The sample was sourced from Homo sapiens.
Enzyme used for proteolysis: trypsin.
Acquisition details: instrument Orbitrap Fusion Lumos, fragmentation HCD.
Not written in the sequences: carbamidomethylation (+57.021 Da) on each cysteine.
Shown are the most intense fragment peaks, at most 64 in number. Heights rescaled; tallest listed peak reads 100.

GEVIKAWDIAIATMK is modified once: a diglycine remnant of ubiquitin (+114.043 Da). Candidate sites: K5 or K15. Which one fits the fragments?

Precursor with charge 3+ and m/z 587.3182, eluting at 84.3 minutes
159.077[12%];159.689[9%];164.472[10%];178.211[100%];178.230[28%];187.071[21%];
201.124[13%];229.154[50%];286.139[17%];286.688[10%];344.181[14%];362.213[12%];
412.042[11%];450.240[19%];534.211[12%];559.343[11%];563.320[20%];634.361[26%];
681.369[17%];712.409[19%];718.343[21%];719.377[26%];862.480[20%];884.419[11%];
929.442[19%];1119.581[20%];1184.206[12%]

A modification at K5 accounts for y5 at 563.320, y8 at 862.480 and y10 at 1119.581, whereas one at K15 does not. K5 is the modified position, so the peptide reads GEVIK(+114.04)AWDIAIATMK.

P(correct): 0.99
Annotated peaks: y4 (450.240) | y5 (563.320) | y6 (634.361) | y8 (862.480) | y10 (1119.581) | y11++ (681.369) | b2 (187.071) | b3 (286.139) | b6 (712.409) | a2 (159.077)